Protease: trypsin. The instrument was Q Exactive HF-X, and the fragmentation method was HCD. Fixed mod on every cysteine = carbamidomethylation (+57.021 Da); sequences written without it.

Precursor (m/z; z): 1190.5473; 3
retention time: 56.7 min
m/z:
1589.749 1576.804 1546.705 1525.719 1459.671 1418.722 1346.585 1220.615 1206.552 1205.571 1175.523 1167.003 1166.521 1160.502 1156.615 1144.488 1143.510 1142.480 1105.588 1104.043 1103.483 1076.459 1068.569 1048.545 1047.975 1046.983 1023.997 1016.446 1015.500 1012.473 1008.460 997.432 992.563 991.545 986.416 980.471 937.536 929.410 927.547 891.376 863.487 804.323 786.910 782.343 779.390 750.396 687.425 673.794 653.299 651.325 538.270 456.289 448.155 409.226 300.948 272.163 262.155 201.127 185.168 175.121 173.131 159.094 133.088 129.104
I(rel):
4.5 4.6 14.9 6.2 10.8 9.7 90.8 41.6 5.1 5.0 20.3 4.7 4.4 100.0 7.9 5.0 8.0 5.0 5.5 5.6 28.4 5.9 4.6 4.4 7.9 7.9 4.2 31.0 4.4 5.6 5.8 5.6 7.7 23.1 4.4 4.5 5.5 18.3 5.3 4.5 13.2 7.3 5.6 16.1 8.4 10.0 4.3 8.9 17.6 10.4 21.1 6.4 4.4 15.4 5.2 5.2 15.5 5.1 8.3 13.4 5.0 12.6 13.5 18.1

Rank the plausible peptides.
VIKDFM[+15.9949]LQGGDPTGTGM[+15.9949]GGESIWGSSFEDEFSR
Certainty: confident

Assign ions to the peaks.
y1 (175.121), y2 (262.155), y3 (409.226), y4 (538.270), y5 (653.299), y6 (782.343), y7 (929.410), y8 (1016.446), y9 (1103.483), y10 (1160.502), y11 (1346.585), y11 2+ (673.794), y12 (1459.671), y13 (1546.705), y18 2+ (997.432), y20 2+ (1076.459), y22 2+ (1175.523), b4 (456.289), b6 (750.396), b7 (863.487), b8 (991.545), b10 (1105.588), b11 (1220.615), b13 (1418.722), b15 (1576.804), b20 2+ (1012.473), b23 2+ (1205.571), y22-CH4SO 2+ (1143.510), y22-H2O 2+ (1166.521), y22-NH3 2+ (1167.003), b8-CH4SO (927.547), b11-CH4SO (1156.615), b21-H2O 2+ (1046.983), a2 (185.168), int SI-CO (173.131), int SI (201.127), imm W (159.094)

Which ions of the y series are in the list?
y1, y2, y3, y4, y5, y6, y7, y8, y9, y10, y11, y12, y13, y18, y20 and y22.

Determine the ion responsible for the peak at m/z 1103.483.
m/z 1103.483 is assigned as y9, that is, the last 9 residues (SSFEDEFSR), charge 1+.